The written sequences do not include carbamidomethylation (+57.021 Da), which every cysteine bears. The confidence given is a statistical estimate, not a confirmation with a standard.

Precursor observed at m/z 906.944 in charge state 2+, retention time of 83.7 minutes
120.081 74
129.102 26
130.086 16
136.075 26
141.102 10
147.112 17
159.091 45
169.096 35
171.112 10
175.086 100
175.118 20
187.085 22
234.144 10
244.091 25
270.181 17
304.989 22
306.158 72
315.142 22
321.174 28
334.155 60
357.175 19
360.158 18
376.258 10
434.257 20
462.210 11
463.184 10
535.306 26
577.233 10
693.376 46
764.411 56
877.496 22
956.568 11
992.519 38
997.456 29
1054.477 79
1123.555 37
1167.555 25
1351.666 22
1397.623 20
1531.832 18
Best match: FWQDLMN(deam)IAGTTLSSK (prob. 99%)
PTMs: deamidation on N7
Elemental formula: C81H125N19O26S
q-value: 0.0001
Species: Mus musculus
Observed mass: 1811.873 Da
Residues whose order the peaks leave open: F1-W2, G10-T11
Annotation:
immonium F: 120.081
y1-H2O: 129.102
y1-NH3: 130.086
y1: 147.112
immonium W: 159.091
y2: 234.144
internal QD: 244.091
a2: 306.158
internal WQ: 315.142
y3: 321.174
b2: 334.155
internal QDL: 357.175
internal DLM: 360.158
y4: 434.257
b3: 462.210
y5: 535.306
b4: 577.233
y7: 693.376
y8: 764.411
y9: 877.496
y10: 992.519
y11: 1123.555
y13: 1351.666

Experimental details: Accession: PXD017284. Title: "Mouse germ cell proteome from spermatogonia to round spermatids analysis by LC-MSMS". Taxonomy: Mus musculus. The sample: material: male germ cells; fraction: fraction 5. Digestion protease: trypsin. Recorded with HCD fragmentation (instrument: Q Exactive HF).